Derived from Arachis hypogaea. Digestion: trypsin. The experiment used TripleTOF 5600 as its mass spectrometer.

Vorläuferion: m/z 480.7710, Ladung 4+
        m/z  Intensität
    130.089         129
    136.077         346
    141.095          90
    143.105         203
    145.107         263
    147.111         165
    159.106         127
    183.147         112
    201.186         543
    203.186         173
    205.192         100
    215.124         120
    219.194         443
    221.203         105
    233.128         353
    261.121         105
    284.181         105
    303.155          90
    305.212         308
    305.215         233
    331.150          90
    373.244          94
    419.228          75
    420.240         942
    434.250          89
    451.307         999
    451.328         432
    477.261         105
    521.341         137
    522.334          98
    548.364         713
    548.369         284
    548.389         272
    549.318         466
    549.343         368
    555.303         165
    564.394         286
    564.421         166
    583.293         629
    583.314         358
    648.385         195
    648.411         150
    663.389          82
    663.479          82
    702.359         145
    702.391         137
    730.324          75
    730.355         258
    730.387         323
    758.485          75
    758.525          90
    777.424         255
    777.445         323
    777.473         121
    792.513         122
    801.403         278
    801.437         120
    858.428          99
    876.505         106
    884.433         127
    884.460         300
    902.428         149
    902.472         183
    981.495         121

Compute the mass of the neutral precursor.
Using (m/z − 1.00728) × 4, the mass is 1919.055 Da.

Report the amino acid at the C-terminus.
Residue: lysine (K).

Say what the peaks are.
548.37	y2
420.24	b1
583.29	b2
801.40	b4
902.47	b5
884.43	b5-H2O
981.50	b6-H2O
555.30	a2
136.08	imm Y
305.21	whole tag

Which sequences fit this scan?
[iTRAQ8plex]-DYFATPYPLPK[iTRAQ8plex] [0.95]

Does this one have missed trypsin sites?
No.